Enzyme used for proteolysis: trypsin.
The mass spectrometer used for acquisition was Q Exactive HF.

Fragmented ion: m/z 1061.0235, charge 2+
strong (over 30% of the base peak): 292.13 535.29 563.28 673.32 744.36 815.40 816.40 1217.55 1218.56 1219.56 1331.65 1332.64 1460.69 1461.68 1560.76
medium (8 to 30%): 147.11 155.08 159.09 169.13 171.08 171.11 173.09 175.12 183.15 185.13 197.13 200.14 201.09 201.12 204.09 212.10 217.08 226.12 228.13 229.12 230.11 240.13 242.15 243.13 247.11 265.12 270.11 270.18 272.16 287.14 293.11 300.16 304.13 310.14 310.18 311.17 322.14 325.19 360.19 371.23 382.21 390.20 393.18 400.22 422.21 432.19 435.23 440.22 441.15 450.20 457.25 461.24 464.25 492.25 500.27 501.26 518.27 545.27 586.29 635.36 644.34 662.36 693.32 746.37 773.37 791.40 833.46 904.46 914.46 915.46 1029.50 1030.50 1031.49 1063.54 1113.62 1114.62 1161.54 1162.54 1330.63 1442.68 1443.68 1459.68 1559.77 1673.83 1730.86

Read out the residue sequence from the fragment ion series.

Neutral mass 2120.032 Da (precursor m/z 1061.0235, 2+).

y ladder, read from the C-terminal end, beginning with water plus a proton (19.018):
y1 147.11: +128.09 = K
y2 310.18: +163.07 = Y
y3 457.25: +147.07 = F
y4 586.29: +129.04 = E
y5 673.32: +87.03 = S
y6 744.36: +71.04 = A
y7 815.40: +71.04 = A
y8 914.46: +99.06 = V
y9 1029.50: +115.04 = D
y11 1217.55: +188.05 = possibly G + M
y12 1330.63: +113.08 = L/I
y13 1459.68: +129.05 = E
Step from the final y ion to the whole peptide (MH+): 661.36 = an unread stretch

b series from the N-terminal end, starting value H+ (1.007):
b 292.13: +291.12 = possibly Q + Y
b 393.18: +101.05 = T
b 450.20: +57.02 = G
b 563.28: +113.08 = L/I
b 662.36: +99.08 = V
b 791.40: +129.04 = E

Together the steps give <291.12>TGLVEL<188.05>DVAASEFYK, with each open stretch written as its mass. Leu and Ile weigh the same, so both are written L.

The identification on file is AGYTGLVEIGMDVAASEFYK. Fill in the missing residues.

291.12 = AGY (calculated 291.122)
188.05 = GM (calculated 188.062)
Whole peptide: calculated 2120.014 Da, measured 2120.032.

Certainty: 99%
Explained peaks: y1 = 147.11 | y2 = 310.18 | y3 = 457.25 | y4 = 586.29 | y5 = 673.32 | y6 = 744.36 | y7 = 815.40 | y8 = 914.46 | y9 = 1029.50 | y11 = 1217.55 | y12 = 1330.63 | y13 = 1459.68 | y17++ = 915.46 | b3 = 292.13 | b4 = 393.18 | b5 = 450.20 | b6 = 563.28 | b7 = 662.36 | b8 = 791.40 | y3-NH3 = 440.22 | b5-H2O = 432.19 | b6-H2O = 545.27 | b7-H2O = 644.34 | a5 = 422.21 | a6 = 535.29 | internal-AAS-H2O = 212.10 | internal-AAS = 230.11 | internal-VAA = 242.15 | internal-GLV = 270.18 | internal-TGL = 272.16 | internal-EIG = 300.16 | internal-GYT-H2O = 304.13 | internal-GYT = 322.14 | internal-TGLV = 371.23